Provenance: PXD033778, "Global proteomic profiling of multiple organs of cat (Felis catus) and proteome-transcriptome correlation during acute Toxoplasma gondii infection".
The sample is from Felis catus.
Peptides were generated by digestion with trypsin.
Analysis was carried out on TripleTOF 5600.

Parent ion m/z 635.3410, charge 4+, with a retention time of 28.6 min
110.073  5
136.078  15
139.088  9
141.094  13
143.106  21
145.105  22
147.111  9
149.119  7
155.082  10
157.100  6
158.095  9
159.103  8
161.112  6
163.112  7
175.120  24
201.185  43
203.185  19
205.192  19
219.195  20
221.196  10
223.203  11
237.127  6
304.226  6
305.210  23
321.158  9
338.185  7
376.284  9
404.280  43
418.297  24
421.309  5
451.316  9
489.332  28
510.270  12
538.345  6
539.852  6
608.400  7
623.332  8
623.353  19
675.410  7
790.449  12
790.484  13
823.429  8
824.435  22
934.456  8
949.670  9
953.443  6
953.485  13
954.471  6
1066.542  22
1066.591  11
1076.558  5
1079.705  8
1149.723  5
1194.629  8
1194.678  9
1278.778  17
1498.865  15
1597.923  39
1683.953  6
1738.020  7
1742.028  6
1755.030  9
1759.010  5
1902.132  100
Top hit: [iTRAQ8plex]-IAFPGPAGPTFSATEDHSK[iTRAQ8plex] (90%)
Mods: an iTRAQ 8-plex tag on the N-terminus and an iTRAQ 8-plex tag on K19
Calculated mass: 2537.3376 Da
Error: -1.0 ppm
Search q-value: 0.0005
Labelled peaks:
| m/z | ion |
|---|---|
| 451.32 | y1 |
| 538.35 | y2 |
| 675.41 | y3 |
| 790.45 | y4 |
| 418.30 | b1 |
| 489.33 | b2 |
| 790.48 | b5 |
| 608.40 | a3 |
| 110.07 | immonium H |
| 305.21 | tag ion |
Likely co-fragmented peptide: [iTRAQ8plex]-VK[iTRAQ8plex]LEAEIATYR, charge 3, m/z 634.38; its peaks: y1 175.12, y2 338.19, y4 510.27, y5 623.35, y7 823.43, b3 949.67